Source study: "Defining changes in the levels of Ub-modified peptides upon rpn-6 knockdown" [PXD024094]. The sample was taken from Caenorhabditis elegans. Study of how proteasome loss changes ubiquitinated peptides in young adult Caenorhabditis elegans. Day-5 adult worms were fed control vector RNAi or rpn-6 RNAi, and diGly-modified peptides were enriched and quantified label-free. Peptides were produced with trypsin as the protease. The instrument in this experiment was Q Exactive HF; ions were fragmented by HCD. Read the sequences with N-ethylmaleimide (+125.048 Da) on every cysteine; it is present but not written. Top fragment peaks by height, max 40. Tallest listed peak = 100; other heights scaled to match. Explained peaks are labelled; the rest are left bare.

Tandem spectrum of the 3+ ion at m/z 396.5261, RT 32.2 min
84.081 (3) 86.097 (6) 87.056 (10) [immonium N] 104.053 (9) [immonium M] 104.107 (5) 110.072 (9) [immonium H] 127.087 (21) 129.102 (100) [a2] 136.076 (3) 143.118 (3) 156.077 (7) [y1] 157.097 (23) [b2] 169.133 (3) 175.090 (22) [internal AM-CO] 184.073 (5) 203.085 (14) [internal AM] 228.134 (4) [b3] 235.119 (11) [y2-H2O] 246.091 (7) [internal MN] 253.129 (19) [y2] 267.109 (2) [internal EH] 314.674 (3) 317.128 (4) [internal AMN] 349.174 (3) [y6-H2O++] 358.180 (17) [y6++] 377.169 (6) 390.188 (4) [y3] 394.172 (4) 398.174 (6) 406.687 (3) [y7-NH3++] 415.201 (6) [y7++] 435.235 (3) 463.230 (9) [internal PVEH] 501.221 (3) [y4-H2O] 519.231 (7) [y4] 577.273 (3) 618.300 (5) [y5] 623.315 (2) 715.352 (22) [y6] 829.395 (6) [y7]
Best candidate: GVAMNPVEHPH
ID confidence: near certain, 99%
Chemical formula: C51H78N16O15S
Calculated monoisotopic mass: 1186.5553 Da
Precursor error: +1.0 ppm
Matched intensity: 81%
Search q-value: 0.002
Source protein: Large ribosomal subunit protein uL2 (rpl-8, Q9XVF7)
Residues: 201-211
Species: Caenorhabditis elegans
Observed mass: 1186.556 Da
Specificity: one end was not made by the enzyme